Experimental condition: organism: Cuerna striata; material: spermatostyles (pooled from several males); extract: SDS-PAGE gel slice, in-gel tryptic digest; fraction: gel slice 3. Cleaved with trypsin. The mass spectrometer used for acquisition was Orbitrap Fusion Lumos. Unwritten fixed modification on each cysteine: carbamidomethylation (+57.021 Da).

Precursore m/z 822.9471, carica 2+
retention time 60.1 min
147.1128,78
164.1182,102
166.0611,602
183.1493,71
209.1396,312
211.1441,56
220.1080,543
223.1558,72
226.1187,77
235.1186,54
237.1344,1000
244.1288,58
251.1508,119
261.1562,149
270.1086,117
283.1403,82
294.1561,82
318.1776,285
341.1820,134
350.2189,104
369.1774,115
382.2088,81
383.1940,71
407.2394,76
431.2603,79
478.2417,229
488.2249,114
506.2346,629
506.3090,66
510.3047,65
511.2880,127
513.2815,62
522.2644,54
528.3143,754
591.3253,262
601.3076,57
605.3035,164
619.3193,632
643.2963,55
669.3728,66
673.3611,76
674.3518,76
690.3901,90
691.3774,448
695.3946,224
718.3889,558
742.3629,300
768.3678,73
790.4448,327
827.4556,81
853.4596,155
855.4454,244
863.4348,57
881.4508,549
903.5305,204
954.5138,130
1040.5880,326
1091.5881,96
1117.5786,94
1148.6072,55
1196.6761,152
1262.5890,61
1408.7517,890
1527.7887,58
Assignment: VHPDGVHIVYPLGNK
ID confidence: secure
Also possible: none in contention
PTMs: none
Formula: C76H117N21O20
Matched intensity: 67%
Bonds covered: 12 of 14
Neutral mass: 1643.880 Da
Residues the ladder does not order: V1-H2, P3-D4
Assignments:
b2 237.1344
y13 1408.7517
y5 528.3143
internal PDGVHI 619.3193
b5 506.2346
y6 691.3774
y7 790.4448
y9 1040.5880
a2 209.1396
b7 742.3629
y3 318.1776
b8 855.4454
a5 478.2417
y8 903.5305
b6 605.3035
y11 1196.6761
y2 261.1562
b9 954.5138
y5-NH3 511.2880
internal HI 251.1508
internal PDG 270.1086
internal PDGV 369.1774
b5-H2O 488.2249
internal VHI 350.2189
b10 1117.5786
internal GVH 294.1561
a8 827.4556
internal PLGN 382.2088
y4 431.2603
y1 147.1128
internal GVHI 407.2394
y6-NH3 674.3518
internal HI-CO 223.1558
internal PL-CO 183.1493
internal HIVY 513.2815
y2-NH3 244.1288
internal PL 211.1441
internal HP 235.1186